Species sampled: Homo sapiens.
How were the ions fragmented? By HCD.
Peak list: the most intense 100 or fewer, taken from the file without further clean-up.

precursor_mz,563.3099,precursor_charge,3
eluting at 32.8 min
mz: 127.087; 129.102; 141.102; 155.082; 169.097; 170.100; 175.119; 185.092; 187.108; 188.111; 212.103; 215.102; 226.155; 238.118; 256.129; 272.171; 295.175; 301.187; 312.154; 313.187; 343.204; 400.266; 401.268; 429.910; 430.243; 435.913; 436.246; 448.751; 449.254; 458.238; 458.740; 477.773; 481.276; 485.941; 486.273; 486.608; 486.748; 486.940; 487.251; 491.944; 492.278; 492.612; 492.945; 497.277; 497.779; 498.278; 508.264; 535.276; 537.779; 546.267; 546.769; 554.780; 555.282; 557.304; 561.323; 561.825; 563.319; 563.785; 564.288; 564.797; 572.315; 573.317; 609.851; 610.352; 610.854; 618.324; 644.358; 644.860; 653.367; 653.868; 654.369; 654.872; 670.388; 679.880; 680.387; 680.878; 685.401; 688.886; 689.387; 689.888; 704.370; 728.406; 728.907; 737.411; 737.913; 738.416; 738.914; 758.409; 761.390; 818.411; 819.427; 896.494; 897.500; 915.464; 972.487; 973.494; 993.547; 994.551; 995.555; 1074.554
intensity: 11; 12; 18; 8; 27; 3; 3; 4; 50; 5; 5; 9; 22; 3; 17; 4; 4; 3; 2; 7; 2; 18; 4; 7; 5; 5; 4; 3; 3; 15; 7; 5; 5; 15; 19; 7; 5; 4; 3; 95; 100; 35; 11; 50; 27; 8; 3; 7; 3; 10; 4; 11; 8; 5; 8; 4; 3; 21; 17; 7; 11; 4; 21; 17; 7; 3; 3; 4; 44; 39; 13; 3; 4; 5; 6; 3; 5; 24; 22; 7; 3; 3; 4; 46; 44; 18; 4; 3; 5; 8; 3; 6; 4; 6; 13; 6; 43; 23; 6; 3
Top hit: N(+0.98)VPASPKPPNLGDKPR 99%
Modifications: deamidation on N1
Calculated mass: 1686.9053 Da
Error: +1.5 ppm
Backbone bonds with an ion: 12 of 15
Protein match: Sialidase-4 (NEU4, Q8WWR8)
Organism: Homo sapiens
Residues whose order the peaks leave open: N1-V2, P9-N10, G12-D13
Marked peaks:
mz,ion
175.119,y1
272.171,y2
400.266,y3
572.315,y5
685.401,y6
343.204,y6++
896.494,y8
448.751,y8++
993.547,y9
497.277,y9++
561.323,y10++
609.851,y11++
653.367,y12++
688.886,y13++
737.411,y14++
491.944,y14+++
215.102,b2
312.154,b3
644.358,y12-H2O++
679.880,y13-H2O++
728.406,y14-H2O++
187.108,a2
557.304,precursor-H2O+++
141.102,internal PA-CO
169.097,internal PA
185.092,internal SP
212.103,internal PN
226.155,internal PK
238.118,internal PAS-H2O
256.129,internal PAS
295.175,internal SPK-H2O
313.187,internal SPK
481.276,internal PASPK
170.100,internal PA M+1
188.111,a2 M+1
401.268,y3 M+1
449.254,y8++ M+1
492.278,y14+++ M+1
492.612,y14+++ M+2
492.945,y14+++ M+3
497.779,y9++ M+1
498.278,y9++ M+2
561.825,y10++ M+1
573.317,y5 M+1
610.352,y11++ M+1
610.854,y11++ M+2
644.860,y12-H2O++ M+1
653.868,y12++ M+1
654.369,y12++ M+2
654.872,y12++ M+3
680.387,y13-H2O++ M+1
689.387,y13++ M+1
689.888,y13++ M+2
728.907,y14-H2O++ M+1
737.913,y14++ M+1
738.416,y14++ M+2
738.914,y14++ M+3
897.500,y8 M+1
994.551,y9 M+1
995.555,y9 M+2